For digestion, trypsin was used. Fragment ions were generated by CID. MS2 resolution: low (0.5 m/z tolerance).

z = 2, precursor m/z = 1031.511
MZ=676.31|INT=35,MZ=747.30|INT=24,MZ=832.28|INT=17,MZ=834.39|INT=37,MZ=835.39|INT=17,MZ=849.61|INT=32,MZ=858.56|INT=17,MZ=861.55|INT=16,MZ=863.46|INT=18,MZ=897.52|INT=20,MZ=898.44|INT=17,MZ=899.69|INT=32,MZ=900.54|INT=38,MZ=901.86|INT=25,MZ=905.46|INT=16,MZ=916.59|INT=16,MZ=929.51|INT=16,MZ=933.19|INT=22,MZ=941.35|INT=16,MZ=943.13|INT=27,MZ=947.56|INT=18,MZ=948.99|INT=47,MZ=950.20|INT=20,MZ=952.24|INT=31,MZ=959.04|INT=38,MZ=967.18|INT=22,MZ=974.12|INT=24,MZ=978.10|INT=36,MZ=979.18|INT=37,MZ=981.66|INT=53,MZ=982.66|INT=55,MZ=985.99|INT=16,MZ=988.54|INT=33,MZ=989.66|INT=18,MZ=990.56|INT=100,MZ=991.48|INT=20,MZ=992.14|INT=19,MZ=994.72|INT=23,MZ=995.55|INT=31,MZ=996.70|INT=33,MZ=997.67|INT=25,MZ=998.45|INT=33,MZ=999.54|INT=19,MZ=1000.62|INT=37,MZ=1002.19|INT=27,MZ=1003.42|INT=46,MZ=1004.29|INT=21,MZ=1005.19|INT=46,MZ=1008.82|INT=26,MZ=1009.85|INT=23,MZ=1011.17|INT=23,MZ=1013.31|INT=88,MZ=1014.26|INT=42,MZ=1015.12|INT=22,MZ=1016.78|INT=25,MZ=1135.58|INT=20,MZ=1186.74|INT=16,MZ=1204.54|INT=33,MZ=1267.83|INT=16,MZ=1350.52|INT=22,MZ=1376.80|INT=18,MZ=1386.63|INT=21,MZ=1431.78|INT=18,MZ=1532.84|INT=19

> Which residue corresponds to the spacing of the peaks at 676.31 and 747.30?
Taking the difference yields 70.99, in agreement with alanine (A), residue mass 71.04.

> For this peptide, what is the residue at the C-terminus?
Lysine, written K.

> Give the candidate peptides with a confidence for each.
SAELETQVQELSAAEESLK
Match probability: 0.99

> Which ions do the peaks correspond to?
676.31 [y6+], 747.30 [y7+], 834.39 [y8+], 835.39 [y8+ M+1], 858.56 [b8+], 929.51 [y9-H2O+], 947.56 [y9+], 1204.54 [y11+], 1386.63 [b13+], 1431.78 [y13+], 1532.84 [y14+]

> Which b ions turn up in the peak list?
b8 and b13.